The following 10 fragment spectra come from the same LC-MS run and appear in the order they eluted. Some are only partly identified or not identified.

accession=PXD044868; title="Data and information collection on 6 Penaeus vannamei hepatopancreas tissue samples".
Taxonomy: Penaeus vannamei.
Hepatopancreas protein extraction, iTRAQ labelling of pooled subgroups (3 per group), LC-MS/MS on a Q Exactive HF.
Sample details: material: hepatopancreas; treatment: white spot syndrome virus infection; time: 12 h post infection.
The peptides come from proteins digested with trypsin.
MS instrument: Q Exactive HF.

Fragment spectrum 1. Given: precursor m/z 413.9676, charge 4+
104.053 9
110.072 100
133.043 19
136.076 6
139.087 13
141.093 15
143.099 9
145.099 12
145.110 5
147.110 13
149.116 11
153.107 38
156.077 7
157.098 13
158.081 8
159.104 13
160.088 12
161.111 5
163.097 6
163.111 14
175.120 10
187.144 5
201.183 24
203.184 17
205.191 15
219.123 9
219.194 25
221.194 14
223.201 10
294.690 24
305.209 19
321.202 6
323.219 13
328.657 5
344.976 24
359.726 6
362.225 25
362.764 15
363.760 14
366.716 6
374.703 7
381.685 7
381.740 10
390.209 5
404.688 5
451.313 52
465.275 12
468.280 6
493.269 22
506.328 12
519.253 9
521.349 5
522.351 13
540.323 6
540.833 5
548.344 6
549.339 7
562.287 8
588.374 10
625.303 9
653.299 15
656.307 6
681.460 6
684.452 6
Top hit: [iTRAQ8plex]-HTLGFHHEQSR
Assignment confidence: 30%
What each peak is: 110.072 imm H, 305.209 whole tag, 175.120 y1, 519.253 y4, 656.307 y5, 328.657 y5^2+, 390.209 y3

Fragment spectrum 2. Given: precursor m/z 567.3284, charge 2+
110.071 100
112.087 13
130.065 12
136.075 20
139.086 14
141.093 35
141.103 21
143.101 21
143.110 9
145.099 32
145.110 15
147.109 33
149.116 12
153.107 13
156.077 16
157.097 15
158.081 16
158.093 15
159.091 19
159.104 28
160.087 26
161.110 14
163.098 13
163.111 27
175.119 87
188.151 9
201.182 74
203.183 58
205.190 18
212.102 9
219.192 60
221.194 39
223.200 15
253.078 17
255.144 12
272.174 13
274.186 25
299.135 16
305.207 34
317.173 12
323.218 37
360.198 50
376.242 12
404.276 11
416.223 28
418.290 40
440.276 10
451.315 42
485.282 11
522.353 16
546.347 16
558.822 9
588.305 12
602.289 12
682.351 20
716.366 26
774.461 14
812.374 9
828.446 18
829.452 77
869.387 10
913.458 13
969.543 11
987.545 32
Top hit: [iTRAQ8plex]-LQIDNAR
Assignment confidence: 90%
Backbone bonds with an ion: 4 of 6
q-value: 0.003
Order not shown by the fragments: I3-D4, N5-A6
What each peak is: 175.119 y1, 360.198 y3, 418.290 b1, 716.366 y6, 546.347 b2, 158.093 y1-17, 774.461 b4, 112.087 imm R-17, 588.305 y5, 558.822 parent-17^2+

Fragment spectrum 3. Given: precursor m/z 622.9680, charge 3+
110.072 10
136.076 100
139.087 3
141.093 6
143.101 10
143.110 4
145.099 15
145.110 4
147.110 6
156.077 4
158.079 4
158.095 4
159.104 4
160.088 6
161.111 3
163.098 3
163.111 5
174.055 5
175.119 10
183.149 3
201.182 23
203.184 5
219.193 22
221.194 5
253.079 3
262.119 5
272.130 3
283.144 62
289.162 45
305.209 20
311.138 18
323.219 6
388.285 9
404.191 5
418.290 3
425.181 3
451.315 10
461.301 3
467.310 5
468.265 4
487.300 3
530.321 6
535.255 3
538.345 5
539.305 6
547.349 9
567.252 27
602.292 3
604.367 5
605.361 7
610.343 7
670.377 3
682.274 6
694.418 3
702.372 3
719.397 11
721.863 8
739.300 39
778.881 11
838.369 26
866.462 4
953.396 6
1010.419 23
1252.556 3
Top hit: YFNK[iTRAQ8plex]GDVGDYDGGR
Assignment confidence: 99%
Backbone bonds with an ion: 11 of 13
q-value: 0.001
Order not shown by the fragments: Y1-F2
What each peak is: 136.076 imm Y, 283.144 a2, 289.162 y3, 739.300 y7, 567.252 y5, 838.369 y8, 1010.419 y10, 311.138 b2, 778.881 y12^2+, 719.397 int(NK[iTRAQ8plex]GD), 175.119 y1, 547.349 int(NK[iTRAQ8plex]), 721.863 y11^2+, 953.396 y9, 682.274 y6, 262.119 int(FN), 404.191 y4, 158.095 y1-17, 425.181 b3, 694.418 int(FNK[iTRAQ8plex])

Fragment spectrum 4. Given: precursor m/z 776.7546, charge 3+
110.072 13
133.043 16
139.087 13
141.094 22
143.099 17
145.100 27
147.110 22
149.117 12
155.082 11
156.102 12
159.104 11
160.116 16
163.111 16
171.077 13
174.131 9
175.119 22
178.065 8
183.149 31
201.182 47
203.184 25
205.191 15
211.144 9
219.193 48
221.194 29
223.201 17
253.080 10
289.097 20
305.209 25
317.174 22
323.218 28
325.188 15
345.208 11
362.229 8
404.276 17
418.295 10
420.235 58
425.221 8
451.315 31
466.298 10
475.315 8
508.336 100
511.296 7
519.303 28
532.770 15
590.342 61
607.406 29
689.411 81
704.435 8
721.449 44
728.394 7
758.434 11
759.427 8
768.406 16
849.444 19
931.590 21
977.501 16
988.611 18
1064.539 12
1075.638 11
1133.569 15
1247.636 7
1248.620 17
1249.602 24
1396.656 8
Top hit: [iTRAQ8plex]-DVAVC[Carbamidomethyl]QSSTSGPINVGK[iTRAQ8plex] picked at isotope +1
Assignment confidence: 99%
Backbone bonds with an ion: 14 of 16
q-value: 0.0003
Protein's organism: Penaeus vannamei
Order not shown by the fragments: S8-T9, P12-I13
What each peak is: 508.336 y2, 689.411 b4, 590.342 b3, 420.235 b1, 721.449 y4, 183.149 int(PI-28), 451.315 y1, 607.406 y3, 519.303 b2, 931.590 y6, 289.097 int(C[Carbamidomethyl]Q), 849.444 b5, 988.611 y7, 133.043 imm C(cam), 977.501 b6, 325.188 int(PIN), 1133.569 b8-18, 1064.539 b7, 155.082 int(GP), 1075.638 y8, 466.298 y6^2+, 211.144 int(PI), 704.435 y4-17, 1396.656 b11

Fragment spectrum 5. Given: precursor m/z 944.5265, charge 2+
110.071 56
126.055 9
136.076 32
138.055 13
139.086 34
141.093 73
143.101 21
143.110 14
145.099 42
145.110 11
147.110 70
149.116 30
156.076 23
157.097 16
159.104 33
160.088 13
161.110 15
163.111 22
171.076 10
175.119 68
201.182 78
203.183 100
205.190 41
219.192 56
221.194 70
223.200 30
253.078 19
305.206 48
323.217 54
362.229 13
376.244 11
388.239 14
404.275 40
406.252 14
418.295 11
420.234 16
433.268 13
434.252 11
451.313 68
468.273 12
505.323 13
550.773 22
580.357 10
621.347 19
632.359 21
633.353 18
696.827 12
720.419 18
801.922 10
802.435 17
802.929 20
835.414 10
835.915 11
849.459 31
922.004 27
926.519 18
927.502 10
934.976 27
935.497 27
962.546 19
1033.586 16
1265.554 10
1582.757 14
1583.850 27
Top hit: [iTRAQ8plex]-TTNVEIAFQEK[iTRAQ8plex]
Assignment confidence: 85%
Backbone bonds with an ion: 7 of 10
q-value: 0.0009
Protein's organism: Penaeus vannamei
Order not shown by the fragments: T1-N3, F8-Q9
What each peak is: 451.313 y1, 849.459 b5, 621.347 b3, 962.546 b6, 720.419 b4, 926.519 y5, 1033.586 b7, 580.357 y2

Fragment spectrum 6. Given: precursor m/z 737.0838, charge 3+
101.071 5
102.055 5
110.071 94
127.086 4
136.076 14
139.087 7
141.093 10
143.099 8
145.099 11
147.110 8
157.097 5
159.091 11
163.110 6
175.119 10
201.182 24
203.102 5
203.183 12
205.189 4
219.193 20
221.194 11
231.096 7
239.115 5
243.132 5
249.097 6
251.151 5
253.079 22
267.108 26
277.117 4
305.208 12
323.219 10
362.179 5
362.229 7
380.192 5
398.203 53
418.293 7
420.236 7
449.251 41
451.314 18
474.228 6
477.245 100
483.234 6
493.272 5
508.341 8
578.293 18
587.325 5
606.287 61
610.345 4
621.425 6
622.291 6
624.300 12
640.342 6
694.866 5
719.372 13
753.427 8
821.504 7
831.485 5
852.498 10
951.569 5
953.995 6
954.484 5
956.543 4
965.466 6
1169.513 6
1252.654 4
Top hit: [iTRAQ8plex]-GMFLVVGNEHAELGK[iTRAQ8plex]
Assignment confidence: 90%
Backbone bonds with an ion: 10 of 14
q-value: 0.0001
Order not shown by the fragments: G7-H10, A11-E12
What each peak is: 110.071 imm H, 451.314 y1, 852.498 b5, 753.427 b4, 508.341 y2, 821.504 y5, 362.229 b1, 640.342 b3, 621.425 y3, 694.866 b10^2+, 493.272 b2, 951.569 b6, 102.055 imm E

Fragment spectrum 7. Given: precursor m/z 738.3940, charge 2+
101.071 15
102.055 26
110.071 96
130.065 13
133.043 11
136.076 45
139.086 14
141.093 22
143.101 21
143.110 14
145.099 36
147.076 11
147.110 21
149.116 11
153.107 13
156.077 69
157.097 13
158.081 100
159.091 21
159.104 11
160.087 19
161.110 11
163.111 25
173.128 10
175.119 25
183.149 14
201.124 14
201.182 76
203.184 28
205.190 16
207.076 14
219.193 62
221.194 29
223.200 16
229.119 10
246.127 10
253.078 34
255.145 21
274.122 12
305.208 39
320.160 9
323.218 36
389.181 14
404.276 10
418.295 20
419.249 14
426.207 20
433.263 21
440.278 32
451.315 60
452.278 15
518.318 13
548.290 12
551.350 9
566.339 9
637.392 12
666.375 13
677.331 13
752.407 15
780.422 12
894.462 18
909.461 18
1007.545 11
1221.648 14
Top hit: [iTRAQ8plex]-NVFNDLVDVH
Assignment confidence: 80%
What each peak is: 110.071 imm H, 156.077 y1, 255.145 y2, 894.462 b5, 1221.648 b8, 518.318 b2, 637.392 a3, 1007.545 b6

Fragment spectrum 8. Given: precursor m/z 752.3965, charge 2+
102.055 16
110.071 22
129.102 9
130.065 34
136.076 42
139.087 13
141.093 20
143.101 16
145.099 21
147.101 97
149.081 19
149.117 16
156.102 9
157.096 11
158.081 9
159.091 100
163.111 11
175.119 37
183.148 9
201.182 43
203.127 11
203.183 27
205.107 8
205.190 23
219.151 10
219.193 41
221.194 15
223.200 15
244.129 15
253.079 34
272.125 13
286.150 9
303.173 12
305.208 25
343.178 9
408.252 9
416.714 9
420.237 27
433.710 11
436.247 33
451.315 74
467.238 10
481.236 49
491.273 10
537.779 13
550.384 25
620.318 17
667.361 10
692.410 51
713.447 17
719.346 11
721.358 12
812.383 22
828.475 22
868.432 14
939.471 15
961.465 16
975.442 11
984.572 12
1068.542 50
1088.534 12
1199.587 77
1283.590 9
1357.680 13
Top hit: [iTRAQ8plex]-MGGFDYLIAGR
Assignment confidence: 99%
Backbone bonds with an ion: 6 of 10
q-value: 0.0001
Protein's organism: Penaeus vannamei
Order not shown by the fragments: G2-D5, A9-G10
What each peak is: 692.410 y6, 1068.542 y10, 136.076 imm Y, 175.119 y1, 436.247 b1, 305.208 whole tag, 812.383 b5, 1088.534 b7, 303.173 y3, 975.442 b6, 408.252 a1, 286.150 y3-17

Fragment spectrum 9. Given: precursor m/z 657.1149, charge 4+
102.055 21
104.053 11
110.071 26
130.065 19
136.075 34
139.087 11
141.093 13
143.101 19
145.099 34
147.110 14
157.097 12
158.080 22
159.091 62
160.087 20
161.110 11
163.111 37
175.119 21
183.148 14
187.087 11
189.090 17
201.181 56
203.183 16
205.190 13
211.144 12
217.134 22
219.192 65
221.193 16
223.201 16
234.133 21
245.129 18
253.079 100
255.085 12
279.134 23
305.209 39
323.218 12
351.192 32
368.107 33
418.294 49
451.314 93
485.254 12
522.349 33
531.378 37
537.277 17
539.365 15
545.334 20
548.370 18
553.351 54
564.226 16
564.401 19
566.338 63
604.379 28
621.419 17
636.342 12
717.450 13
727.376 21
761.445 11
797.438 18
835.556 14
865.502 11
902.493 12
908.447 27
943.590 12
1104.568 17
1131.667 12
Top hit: [iTRAQ8plex]-LLWEAN[Deamidated]GK[iTRAQ8plex]PLEEVGSFAR
Assignment confidence: 80%
What each peak is: 159.091 imm W, 418.294 b1, 305.209 whole tag, 531.378 b2, 175.119 y1, 102.055 imm E, 797.438 y12^2+, 537.277 y5, 1104.568 y10, 717.450 b3, 636.342 y6, 761.445 b8^2+

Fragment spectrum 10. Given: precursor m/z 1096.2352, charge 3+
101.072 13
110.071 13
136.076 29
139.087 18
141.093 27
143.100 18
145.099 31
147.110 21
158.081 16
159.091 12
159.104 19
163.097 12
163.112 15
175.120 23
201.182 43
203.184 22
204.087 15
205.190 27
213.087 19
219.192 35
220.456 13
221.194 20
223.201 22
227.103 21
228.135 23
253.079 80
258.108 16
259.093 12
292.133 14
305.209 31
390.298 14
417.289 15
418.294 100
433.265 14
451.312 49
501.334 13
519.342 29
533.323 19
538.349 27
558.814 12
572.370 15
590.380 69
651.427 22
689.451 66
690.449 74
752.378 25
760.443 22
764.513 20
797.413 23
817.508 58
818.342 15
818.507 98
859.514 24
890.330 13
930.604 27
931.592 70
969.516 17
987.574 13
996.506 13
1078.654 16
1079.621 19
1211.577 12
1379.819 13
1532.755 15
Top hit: [iTRAQ8plex]-LDQVVQEAETDPEFLEGINK[iTRAQ8plex]EQF
Assignment confidence: 70%
What each peak is: 418.294 b1, 305.209 whole tag, 859.514 b5, 760.443 b4, 533.323 b2, 969.516 y5, 1532.755 b11, 390.298 a1, 987.574 b6, 101.072 imm Q